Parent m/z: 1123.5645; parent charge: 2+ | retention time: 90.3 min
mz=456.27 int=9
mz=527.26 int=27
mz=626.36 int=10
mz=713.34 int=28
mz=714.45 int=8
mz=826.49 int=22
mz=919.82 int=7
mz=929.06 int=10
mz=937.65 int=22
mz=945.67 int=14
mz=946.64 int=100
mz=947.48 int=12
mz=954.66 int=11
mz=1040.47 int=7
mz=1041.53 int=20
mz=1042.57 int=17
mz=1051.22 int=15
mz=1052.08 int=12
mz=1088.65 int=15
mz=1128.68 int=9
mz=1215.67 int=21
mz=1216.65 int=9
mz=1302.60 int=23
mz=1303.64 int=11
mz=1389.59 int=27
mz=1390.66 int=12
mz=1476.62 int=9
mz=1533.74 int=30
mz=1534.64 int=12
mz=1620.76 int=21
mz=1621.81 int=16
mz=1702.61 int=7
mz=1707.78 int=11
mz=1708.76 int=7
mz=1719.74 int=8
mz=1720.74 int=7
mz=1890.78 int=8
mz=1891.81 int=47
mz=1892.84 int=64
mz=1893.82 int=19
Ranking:
- SGPLPSSSGSSSSSSQLSVATLGR[Label:13C(6)15N(4)] (near certain, 99%)
Chemical formula: C84[13C]6H154N24[15N]4O38 | Theoretical neutral mass: 2245.1062 Da | Precursor mass error: +3.7 ppm | Bonds covered: 15 of 23 | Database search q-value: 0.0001 | Source protein: Pleckstrin homology-like domain family B member 1 (PHLDB1, Q86UU1) | Observed mass: 2245.114 Da | Order not shown by the fragments: S1-L4, P5-S6, L17-S18, T21-R24
Assignments: 456.27 y4, 527.26 y5, 626.36 y6, 713.34 b8 or y7, 826.49 y8, 946.64 y20++, 954.66 y9, 1041.53 y10, 1128.68 y11, 1215.67 y12, 1216.65 y12 iso1, 1302.60 y13, 1303.64 y13 iso1, 1389.59 y14, 1390.66 y14 iso1, 1476.62 y15, 1533.74 y16, 1534.64 y16 iso1, 1620.76 y17, 1621.81 y17 iso1, 1702.61 b19-NH3, 1707.78 y18, 1708.76 y18 iso1, 1719.74 b19, 1720.74 b19 iso1, 1891.81 y20 or b21

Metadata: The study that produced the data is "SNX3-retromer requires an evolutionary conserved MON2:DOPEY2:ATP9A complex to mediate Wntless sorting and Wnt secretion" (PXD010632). The sample material stems from Homo sapiens. Conditions of this sample: strain: RPE-1; material: cell lysate; extract: GFP nanotrap immunoprecipitation; silac channels: GFP (light), GFP-SNX3 (medium), GFP-SNX12 (heavy). Enzymatic digestion was performed using trypsin. Measured on LTQ Orbitrap Velos (CID). Expect fragment mass errors of up to 0.5 m/z.